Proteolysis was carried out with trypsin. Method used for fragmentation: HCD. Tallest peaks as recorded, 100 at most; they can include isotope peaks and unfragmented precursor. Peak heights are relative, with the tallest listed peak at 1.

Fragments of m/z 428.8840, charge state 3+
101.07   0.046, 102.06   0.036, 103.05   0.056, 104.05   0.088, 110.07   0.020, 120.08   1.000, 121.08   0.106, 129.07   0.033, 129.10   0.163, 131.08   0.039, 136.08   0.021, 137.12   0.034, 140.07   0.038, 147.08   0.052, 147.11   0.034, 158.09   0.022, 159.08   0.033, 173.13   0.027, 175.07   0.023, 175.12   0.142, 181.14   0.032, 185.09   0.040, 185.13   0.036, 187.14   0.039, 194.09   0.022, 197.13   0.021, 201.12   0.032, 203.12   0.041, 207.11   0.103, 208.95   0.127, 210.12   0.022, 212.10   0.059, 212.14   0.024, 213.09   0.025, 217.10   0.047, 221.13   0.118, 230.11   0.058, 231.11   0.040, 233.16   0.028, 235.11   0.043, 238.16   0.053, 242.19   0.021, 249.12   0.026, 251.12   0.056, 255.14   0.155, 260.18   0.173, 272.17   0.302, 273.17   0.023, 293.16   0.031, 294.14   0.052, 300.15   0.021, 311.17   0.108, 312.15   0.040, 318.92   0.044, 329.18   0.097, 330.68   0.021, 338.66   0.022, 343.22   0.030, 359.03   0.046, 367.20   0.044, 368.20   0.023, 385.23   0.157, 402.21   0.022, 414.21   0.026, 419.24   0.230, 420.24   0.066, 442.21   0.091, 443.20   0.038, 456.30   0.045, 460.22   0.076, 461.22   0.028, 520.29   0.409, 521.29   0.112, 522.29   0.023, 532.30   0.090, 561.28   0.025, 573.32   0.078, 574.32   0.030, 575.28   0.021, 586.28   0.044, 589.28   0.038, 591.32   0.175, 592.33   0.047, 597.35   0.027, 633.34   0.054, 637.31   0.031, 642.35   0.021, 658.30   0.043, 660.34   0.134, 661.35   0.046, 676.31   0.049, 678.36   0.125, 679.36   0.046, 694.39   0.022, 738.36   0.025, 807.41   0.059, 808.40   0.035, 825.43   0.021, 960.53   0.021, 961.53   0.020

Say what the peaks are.
175.12,y1 +R
272.17,y2 +P
419.24,y3 +F
210.12,y3++
520.29,y4 +T
591.32,y5 +A
678.36,y6 +S
825.43,y7 +F
230.11,b2 +QT
329.18,b3 +V
460.22,b4 +M
158.09,y1-NH3
255.14,y2-NH3
402.21,y3-NH3
573.32,y5-H2O
660.34,y6-H2O
330.68,y6-H2O++
807.41,y7-H2O
212.10,b2-H2O
213.09,b2-NH3
311.17,b3-H2O
442.21,b4-H2O
443.20,b4-NH3
589.28,b5-H2O
676.31,b6-H2O
101.07,a1
131.08,int(SA-CO)
159.08,int(SA)
173.13,int(TV-CO)
201.12,int(TV)
203.12,int(VM-CO)
207.11,int(FS-CO)
217.10,int(FS-H2O)
221.13,int(TF-CO)
231.11,int(VM)
235.11,int(FS)
249.12,int(TF)
104.05,immonium M
120.08,immonium F
121.08,immonium F isotope
273.17,y2 isotope
420.24,y3 isotope
461.22,b4 isotope
521.29,y4 isotope
522.29,y4 2nd isotope
574.32,y5-H2O isotope
592.33,y5 isotope
661.35,y6-H2O isotope
679.36,y6 isotope

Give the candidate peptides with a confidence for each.
QTVMFSATFPR
Confidence: 99%

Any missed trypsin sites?
No.

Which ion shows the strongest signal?
At m/z 120.08: immonium F, corresponding to the immonium ion of phenylalanine.